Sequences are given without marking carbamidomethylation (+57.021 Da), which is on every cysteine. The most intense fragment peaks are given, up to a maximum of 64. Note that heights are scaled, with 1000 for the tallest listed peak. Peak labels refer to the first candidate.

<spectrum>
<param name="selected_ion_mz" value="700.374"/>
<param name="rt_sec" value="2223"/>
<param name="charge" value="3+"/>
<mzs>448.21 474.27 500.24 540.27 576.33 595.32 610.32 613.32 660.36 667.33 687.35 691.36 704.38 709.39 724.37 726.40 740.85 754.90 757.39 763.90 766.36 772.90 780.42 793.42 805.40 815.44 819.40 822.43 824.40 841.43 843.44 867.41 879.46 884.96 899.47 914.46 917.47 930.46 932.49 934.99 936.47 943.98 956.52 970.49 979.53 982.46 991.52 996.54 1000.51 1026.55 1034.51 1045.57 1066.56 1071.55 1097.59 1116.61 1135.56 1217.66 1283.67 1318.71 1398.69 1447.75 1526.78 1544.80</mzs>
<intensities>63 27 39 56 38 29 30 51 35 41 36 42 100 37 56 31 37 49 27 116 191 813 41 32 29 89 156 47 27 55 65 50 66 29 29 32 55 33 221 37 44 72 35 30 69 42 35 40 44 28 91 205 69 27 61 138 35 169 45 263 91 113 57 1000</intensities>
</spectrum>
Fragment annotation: 576.33 is y4 | 704.38 is y5 +Q | 819.40 is y6 +D | 932.49 is y7 +L | 1045.57 is y8 +L | 1116.61 is y9 +A | 1217.66 is y10 +T | 1318.71 is y11 +T | 1447.75 is y12 +E | 724.37 is y12++ | 1544.80 is y13 +P | 772.90 is y13++ | 822.43 is y14++ +V | 879.46 is y16++ +GG | 943.98 is y17++ +E | 1000.51 is y18++ +I | 687.35 is y5-NH3 | 914.46 is y7-H2O | 1526.78 is y13-H2O | 763.90 is y13-H2O++ | 934.99 is y17-H2O++ | 991.52 is y18-H2O++ | 500.24 is int PETTA | 613.32 is int PETTAL
Assignment: VIEGGVPETTALLDQKWDK, probability 99%
Chemical formula: C94H151N23O31
Matched intensity: 67%
Order taken from the database: K16-K19

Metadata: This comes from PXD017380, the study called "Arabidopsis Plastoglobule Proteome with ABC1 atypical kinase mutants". organism=Arabidopsis thaliana. Sample conditions: strain: Col-0; time: 2.5 weeks growth; medium: soil, 16 hour photoperiod. Protease: trypsin. Note that the instrument was Q Exactive.